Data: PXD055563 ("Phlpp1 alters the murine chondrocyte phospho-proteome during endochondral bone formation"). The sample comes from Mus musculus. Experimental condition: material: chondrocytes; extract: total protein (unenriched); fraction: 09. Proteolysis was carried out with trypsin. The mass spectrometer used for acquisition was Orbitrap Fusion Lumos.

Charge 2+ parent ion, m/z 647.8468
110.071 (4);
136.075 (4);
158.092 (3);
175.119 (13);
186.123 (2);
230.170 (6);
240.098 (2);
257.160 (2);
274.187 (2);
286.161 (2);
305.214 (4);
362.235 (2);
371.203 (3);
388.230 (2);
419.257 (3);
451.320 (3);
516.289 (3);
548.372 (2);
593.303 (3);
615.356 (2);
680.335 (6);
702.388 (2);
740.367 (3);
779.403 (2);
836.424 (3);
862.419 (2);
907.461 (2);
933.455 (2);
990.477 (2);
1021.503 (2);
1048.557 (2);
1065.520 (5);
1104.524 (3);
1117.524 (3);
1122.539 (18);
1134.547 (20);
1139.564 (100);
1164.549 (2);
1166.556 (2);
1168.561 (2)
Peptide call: [+304.2071]-GAC[+57.0215]SVGANVR 99%
Intensity explained: 25% | Cleavages seen: 9 of 9 | Protein match: Tubulin-specific chaperone D (Tbcd, Q8BYA0)
Annotated peaks:
175.119  y1
680.335  b4
305.214  whole tag
836.424  b6
371.203  y3-NH3
516.289  y5
593.303  b3
158.092  y1-NH3
615.356  y6
779.403  b5
362.235  b1
702.388  y7
907.461  b7
274.187  y2
1021.503  b8
862.419  y8
388.230  y3
257.160  y2-NH3
933.455  y9